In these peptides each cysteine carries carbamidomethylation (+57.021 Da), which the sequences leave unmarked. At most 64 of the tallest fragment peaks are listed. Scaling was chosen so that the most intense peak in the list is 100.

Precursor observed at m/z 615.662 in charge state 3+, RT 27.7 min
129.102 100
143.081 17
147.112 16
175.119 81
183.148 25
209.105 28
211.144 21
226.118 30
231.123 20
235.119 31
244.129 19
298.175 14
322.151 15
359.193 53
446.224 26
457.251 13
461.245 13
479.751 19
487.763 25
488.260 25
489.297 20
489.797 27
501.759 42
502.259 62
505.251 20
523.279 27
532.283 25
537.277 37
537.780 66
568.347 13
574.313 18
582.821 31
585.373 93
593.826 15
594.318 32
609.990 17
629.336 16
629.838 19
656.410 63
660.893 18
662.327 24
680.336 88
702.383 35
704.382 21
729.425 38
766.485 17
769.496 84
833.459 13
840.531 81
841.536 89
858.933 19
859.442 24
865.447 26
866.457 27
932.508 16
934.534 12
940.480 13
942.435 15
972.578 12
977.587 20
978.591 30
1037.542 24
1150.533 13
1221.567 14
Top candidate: KPLSVVAAHFDPHSPDK (0.99)
Molecular formula: C84H129N23O24
Theoretical neutral mass: 1843.9581 Da
Bond coverage: 9 of 16
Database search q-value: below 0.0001
Source protein: Endonuclease/exonuclease/phosphatase domain-containing protein (FRAAL2735, Q0RM73)
Organism: Frankia alni
Precursor neutral mass: 1843.964 Da
Peak labels:
129.102 100 y1-H2O
143.081 17 unassigned
147.112 16 y1
175.119 81 unassigned
183.148 25 unassigned
209.105 28 unassigned
211.144 21 unassigned
226.118 30 unassigned
231.123 20 unassigned
235.119 31 unassigned
244.129 19 y2-H2O
298.175 14 unassigned
322.151 15 unassigned
359.193 53 y3
446.224 26 y4
457.251 13 unassigned
461.245 13 unassigned
479.751 19 unassigned
487.763 25 unassigned
488.260 25 unassigned
489.297 20 unassigned
489.797 27 unassigned
501.759 42 unassigned
502.259 62 unassigned
505.251 20 unassigned
523.279 27 unassigned
532.283 25 unassigned
537.277 37 unassigned
537.780 66 unassigned
568.347 13 unassigned
574.313 18 b11-H2O++
582.821 31 unassigned
585.373 93 unassigned
593.826 15 unassigned
594.318 32 unassigned
609.990 17 precursor-NH3+++
629.336 16 unassigned
629.838 19 unassigned
656.410 63 unassigned
660.893 18 unassigned
662.327 24 y6-H2O
680.336 88 y6
702.383 35 unassigned
704.382 21 unassigned
729.425 38 unassigned
766.485 17 b8
769.496 84 unassigned
833.459 13 unassigned
840.531 81 unassigned
841.536 89 unassigned
858.933 19 y16++
859.442 24 y16++ 13C
865.447 26 unassigned
866.457 27 unassigned
932.508 16 unassigned
934.534 12 unassigned
940.480 13 unassigned
942.435 15 y8
972.578 12 unassigned
977.587 20 unassigned
978.591 30 unassigned
1037.542 24 unassigned
1150.533 13 y10
1221.567 14 y11

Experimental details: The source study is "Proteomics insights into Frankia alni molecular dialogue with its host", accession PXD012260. Taxon: Frankia alni ACN14a. Conditions of this sample: strain: ACN14a. Protease: trypsin. The instrument used was Q Exactive.